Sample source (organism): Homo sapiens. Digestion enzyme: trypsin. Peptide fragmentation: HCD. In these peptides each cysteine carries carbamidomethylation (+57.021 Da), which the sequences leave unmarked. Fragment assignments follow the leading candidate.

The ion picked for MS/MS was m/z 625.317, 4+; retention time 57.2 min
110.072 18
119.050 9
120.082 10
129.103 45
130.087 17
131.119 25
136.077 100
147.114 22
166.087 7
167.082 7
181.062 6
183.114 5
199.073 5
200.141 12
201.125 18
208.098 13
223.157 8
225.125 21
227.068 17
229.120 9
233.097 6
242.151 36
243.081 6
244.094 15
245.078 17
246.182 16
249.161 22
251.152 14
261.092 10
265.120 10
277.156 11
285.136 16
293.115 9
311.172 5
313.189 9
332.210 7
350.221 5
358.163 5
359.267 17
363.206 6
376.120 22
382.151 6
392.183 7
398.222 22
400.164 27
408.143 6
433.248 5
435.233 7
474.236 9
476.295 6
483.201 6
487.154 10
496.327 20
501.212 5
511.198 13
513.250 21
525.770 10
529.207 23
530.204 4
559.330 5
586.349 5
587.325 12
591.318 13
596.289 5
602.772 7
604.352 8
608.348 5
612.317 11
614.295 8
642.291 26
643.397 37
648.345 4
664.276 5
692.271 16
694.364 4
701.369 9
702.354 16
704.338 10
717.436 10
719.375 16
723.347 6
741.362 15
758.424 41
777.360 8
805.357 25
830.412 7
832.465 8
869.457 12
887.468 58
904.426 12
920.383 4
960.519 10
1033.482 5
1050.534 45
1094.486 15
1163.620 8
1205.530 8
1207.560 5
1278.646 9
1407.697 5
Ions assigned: 110.07 (imm H); 120.08 (imm F); 129.10 (y1-18); 130.09 (y1-17); 136.08 (imm Y); 147.11 (y1); 200.14 (internal AK); 201.13 (internal LD-28); 223.16 (internal HI-28); 225.13 (b2-17); 227.07 (internal ED-18); 229.12 (internal LD); 233.10 (internal ME-28); 242.15 (b2); 243.08 (internal ME-18); 244.09 (internal DQ); 245.08 (internal ED); 246.18 (y2); 249.16 (internal YL-28); 251.15 (internal HI); 261.09 (internal ME); 265.12 (internal YE-28); 277.16 (internal YL); 285.14 (internal FH); 293.12 (internal YE); 313.19 (b3); 350.22 (internal HIV); 358.16 (internal EDL); 359.27 (y3); 363.21 (internal AKY); 376.12 (internal MED); 392.18 (internal YLD); 398.22 (internal FHI); 400.16 (internal DFH); 408.14 (internal YED); 435.23 (y7-18^2); 496.33 (y4); 513.25 (internal DFHI); 525.77 (y8^2); 529.21 (internal EDFH); 587.33 (b5-17); 604.35 (b5); 643.40 (y5); 717.44 (b6); 758.42 (y6); 832.47 (b7); 869.46 (y7-18); 887.47 (y7); 960.52 (b8); 1050.53 (y8); 1163.62 (y9); 1278.65 (y10); 1407.70 (y11)
Best candidate: IQAKYLDQMEDLYEDFHIVK
Match confidence: 99%
Runners-up: nothing close
PTMs: none | Formula: C114H172N26O35S | Theoretical neutral mass: 2497.2199 Da | Share of listed intensity explained: 69% | Precursor neutral mass: 2497.239 Da | Order not shown by the fragments: I1-Q2, K4-Y5